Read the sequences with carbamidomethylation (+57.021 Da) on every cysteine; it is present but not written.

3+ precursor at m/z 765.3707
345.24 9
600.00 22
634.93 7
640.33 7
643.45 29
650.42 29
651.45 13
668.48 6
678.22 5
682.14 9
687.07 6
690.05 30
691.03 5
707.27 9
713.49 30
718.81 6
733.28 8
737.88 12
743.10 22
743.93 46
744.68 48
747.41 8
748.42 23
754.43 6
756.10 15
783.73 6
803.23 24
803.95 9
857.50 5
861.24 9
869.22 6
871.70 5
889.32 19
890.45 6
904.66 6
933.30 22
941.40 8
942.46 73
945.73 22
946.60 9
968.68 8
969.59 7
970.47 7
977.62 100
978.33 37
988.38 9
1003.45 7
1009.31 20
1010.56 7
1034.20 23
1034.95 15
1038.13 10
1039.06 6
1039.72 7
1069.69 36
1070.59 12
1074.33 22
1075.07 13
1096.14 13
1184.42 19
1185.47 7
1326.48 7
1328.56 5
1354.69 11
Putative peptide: GVAIAYDSRHQSPEFAM[Oxidation]EAAK - almost certain
Elemental formula: C99H152N28O33S
Monoisotopic mass: 2293.0797 Da
Precursor mass error: +4.6 ppm
Intensity explained: 39%
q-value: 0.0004
Measured neutral mass: 2293.090 Da
Residues whose order the peaks leave open: G1-V2, A5-D7, S8-R9, H10-Q11, P13-E14, F15-E18
Peak identities: 600.00 is b11(2+), 643.45 is b12(2+), 690.05 is b7, 691.03 is b7 M+1, 713.49 is y19(3+), 747.41 is b14-18(2+), 756.10 is b14(2+), 803.23 is y14(2+), 933.30 is b9, 977.62 is y17(2+), 1003.45 is b18(2+), 1009.31 is y9, 1034.20 is y18(2+), 1069.69 is y19(2+), 1074.33 is b20(2+), 1096.14 is y10

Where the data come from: The sample was taken from Trichococcus patagoniensis. Proteins were cut into peptides with trypsin. Tandem mass spectra were obtained on LTQ Orbitrap by means of CID fragmentation. The fragment scans are low resolution (about ±0.5 m/z).